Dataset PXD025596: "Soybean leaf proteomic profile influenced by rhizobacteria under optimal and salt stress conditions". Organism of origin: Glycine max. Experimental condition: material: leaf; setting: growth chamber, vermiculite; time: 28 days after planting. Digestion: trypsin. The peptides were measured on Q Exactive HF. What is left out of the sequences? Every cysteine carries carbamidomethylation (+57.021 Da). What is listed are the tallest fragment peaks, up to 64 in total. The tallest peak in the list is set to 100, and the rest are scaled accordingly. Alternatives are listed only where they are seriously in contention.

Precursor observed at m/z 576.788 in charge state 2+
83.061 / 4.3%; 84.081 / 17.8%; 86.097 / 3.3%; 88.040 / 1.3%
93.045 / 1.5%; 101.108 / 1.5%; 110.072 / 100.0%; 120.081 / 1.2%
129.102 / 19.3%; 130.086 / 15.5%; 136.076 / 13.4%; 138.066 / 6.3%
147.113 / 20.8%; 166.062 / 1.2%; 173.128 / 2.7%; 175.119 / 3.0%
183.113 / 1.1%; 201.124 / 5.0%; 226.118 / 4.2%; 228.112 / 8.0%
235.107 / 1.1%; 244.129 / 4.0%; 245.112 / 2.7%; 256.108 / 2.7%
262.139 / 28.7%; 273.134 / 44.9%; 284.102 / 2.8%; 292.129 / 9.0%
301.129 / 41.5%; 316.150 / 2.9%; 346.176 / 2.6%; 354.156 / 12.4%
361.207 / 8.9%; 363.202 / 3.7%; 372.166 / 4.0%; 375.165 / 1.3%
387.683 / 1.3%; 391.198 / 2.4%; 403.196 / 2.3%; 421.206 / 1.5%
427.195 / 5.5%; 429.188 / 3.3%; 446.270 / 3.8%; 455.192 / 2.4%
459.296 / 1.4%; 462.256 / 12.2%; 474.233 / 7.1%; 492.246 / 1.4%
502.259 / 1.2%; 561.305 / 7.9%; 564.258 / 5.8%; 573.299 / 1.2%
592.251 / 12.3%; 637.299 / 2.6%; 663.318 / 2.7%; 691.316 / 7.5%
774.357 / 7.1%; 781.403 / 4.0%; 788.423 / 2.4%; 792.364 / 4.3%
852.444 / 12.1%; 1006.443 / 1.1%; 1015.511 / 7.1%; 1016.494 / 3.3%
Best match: HYAGYVTVDK
Match probability: 0.99
Cleavages seen: 9 of 9
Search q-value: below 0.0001
From protein: Carboxypeptidase (LOC100792057, A0A0R0FVK4)
Protein positions: 47-56
Neutral mass: 1151.561 Da
Stretches of unproven order: none
Fragment ions:
y1 +K	147.113
y2 +D	262.139
y3 +V	361.207
y4 +T	462.256
y7 +GYV	781.403
y8 +A	852.444
y9 +Y	1015.511
b2 +HY	301.129
b3 +A	372.166
b4 +G	429.188
b5 +Y	592.251
b6 +V	691.316
b7 +T	792.364
y1-H2O	129.102
y1-NH3	130.086
y2-H2O	244.129
y2-NH3	245.112
b3-H2O	354.156
b7-H2O	774.357
b7-H2O²⁺	387.683
a2	273.134
a5	564.258
int(VT-CO)	173.128
int(VT-H2O)	183.113
int(VT)	201.124
int(YA)	235.107
int(YAG)	292.129
int(TVD)	316.150
int(AGYV)	391.198
int(GYVT)	421.206
int(YAGY)	455.192
immonium K-NH3	84.081
immonium D	88.040
immonium K	101.108
immonium H	110.072
immonium Y	136.076